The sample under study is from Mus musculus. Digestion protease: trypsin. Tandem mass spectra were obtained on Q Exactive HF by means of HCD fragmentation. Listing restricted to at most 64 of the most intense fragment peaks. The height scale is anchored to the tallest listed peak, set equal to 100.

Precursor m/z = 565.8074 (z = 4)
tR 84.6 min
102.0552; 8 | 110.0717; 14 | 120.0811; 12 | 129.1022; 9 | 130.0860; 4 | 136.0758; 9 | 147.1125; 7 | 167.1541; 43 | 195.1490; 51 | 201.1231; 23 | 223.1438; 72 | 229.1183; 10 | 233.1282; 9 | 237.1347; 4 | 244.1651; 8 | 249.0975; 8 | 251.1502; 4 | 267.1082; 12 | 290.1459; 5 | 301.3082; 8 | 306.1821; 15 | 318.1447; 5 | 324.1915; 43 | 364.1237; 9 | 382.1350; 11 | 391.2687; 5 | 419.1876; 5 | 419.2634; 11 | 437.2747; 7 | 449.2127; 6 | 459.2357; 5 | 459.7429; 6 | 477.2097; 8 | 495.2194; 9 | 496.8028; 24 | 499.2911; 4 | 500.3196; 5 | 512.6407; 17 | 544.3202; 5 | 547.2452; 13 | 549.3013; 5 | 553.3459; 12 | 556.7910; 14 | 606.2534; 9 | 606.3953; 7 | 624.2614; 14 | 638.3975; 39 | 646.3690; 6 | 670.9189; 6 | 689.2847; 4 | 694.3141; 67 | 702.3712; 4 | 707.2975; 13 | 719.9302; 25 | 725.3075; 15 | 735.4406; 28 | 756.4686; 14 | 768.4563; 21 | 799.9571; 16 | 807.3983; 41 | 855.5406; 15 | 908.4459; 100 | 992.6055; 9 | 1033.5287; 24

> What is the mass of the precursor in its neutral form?
The neutral mass is 2259.200 Da, from (m/z − 1.00728) × 4.

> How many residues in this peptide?
Peptide length = 20 residues.

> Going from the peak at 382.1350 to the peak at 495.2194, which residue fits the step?
Gap of 113.0844 observed, consistent with residue mass 113.0841 for leucine or isoleucine (L/I).

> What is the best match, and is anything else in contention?
1. EHDIETPYGLLHVVIRGSPK [0.99]

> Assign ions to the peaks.
102.06: a1+
110.07: immonium H
129.10: y1-H2O+
130.09: y1-NH3+
136.08: immonium Y
147.11: y1+
244.17: y2+
249.10: b2-H2O+
267.11: b2+
318.14: int(PYG)
364.12: b3-H2O+
382.14: b3+
477.21: b4-H2O+
495.22: b4+
496.80: y9++
512.64: y14+++
544.32: y5+
553.35: y10++
606.25: b5-H2O+
624.26: b5+
638.40: y12++
707.30: b6-H2O+
719.93: y13++
725.31: b6+
756.47: y7+
768.46: y14++
855.54: y8+
992.61: y9+

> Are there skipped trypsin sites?
n = 1; after R16.

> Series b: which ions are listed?
b2, b3, b4, b5 and b6.

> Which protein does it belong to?
Protein NDRG4 (Ndrg4, Q8BTG7), residues 8 to 27.

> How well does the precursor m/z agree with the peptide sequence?
Error in ppm: -0.3 (calculated m/z 565.8076).